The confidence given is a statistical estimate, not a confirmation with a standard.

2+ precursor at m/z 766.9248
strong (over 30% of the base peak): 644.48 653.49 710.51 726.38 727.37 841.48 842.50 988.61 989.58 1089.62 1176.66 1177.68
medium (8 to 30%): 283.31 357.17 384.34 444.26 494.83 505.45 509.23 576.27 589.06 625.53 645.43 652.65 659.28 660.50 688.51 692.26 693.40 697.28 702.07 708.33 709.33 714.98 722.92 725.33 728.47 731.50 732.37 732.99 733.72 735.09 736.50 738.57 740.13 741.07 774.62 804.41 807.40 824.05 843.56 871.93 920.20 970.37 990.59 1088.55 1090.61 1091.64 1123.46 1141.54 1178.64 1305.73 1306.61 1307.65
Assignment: LNESTFDTQITK(+4)K(+4) (secure)
Monoisotopic mass: 1531.8334 Da
Bonds covered: 10 of 12
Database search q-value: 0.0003
Measured neutral mass: 1531.835 Da
Assignments: 283.31 = y(2), 357.17 = b(3), 384.34 = y(3), 444.26 = b(4), 494.83 = y(8)^2+, 589.06 = y(10)^2+, 625.53 = y(5), 644.48 = y(11)-H2O^2+, 653.49 = y(11)^2+, 692.26 = b(6), 710.51 = y(12)^2+, 726.38 = y(6), 727.37 = y(6) M+1, 807.40 = b(7), 841.48 = y(7), 988.61 = y(8), 989.58 = y(8) M+1, 1089.62 = y(9), 1090.61 = y(9) M+1, 1176.66 = y(10), 1177.68 = y(10) M+1, 1305.73 = y(11), 1306.61 = y(11) M+1

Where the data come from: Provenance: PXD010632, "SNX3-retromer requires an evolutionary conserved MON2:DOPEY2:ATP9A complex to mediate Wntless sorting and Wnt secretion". Sample: Homo sapiens. Sample conditions: strain: RPE-1; material: cell lysate; extract: GFP nanotrap immunoprecipitation; silac channels: GFP (light), GFP-SNX3 (medium), GFP-SNX12 (heavy). Digestion was done with trypsin. MS/MS on LTQ Orbitrap Velos, fragmentation by CID. The fragment scans are low resolution (about ±0.5 m/z).